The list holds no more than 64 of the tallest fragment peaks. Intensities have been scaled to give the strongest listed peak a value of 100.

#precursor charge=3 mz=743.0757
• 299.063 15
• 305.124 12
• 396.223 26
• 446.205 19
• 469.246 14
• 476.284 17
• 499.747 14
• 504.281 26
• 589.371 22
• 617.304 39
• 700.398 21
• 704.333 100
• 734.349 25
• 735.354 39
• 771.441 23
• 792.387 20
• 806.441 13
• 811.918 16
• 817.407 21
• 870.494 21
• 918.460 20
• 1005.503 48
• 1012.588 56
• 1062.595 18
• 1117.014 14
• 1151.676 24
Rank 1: LGLGYLPLGQPLSTLSGGEAQR
P(correct): 0.90
PTMs: none
Bonds covered: 7 of 21
Protein's organism: Myxococcus xanthus
What each peak is: internal-PLGQ 396.223, a5 476.284, b5 504.281, y6 617.304, y7 704.333, y8 817.407, y9 918.460, y10 1005.503, b10 1012.588

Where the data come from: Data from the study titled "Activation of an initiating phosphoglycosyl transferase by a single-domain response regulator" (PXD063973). Derived from Myxococcus xanthus DK 1622. The sample: strain: DK1622 background; material: cells. Proteolytic enzyme: trypsin. Instrument = Orbitrap Exploris 480; fragmentation = HCD.